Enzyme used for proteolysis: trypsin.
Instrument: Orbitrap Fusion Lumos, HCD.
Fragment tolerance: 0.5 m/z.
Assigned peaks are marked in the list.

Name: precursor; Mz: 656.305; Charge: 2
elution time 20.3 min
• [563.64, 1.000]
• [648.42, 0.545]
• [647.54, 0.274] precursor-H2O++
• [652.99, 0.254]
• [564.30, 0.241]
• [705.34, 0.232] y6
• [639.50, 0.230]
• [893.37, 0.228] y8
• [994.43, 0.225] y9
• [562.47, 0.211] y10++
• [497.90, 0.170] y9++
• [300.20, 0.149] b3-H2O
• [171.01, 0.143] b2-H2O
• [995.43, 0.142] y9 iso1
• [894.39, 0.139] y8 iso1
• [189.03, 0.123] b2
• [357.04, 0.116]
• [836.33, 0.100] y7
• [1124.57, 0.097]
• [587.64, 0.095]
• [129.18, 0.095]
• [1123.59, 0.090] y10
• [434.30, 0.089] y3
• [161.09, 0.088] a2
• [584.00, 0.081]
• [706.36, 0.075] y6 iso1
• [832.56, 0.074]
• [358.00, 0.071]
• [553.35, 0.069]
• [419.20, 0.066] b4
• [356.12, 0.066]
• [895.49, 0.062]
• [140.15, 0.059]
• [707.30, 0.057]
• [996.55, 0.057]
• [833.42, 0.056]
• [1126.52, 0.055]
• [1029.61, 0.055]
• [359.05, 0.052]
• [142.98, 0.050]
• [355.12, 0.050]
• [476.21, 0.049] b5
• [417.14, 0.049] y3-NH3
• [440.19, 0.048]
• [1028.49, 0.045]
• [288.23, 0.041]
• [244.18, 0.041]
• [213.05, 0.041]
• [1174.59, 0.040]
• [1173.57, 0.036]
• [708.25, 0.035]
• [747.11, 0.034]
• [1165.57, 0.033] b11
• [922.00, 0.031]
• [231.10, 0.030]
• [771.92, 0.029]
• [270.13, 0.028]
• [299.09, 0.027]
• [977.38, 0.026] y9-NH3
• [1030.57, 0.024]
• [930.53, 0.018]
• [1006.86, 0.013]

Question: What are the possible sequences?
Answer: STETGMAAEMRK
P(correct): 0.99
Alternatives: -

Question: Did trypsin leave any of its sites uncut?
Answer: missed=1; after R11.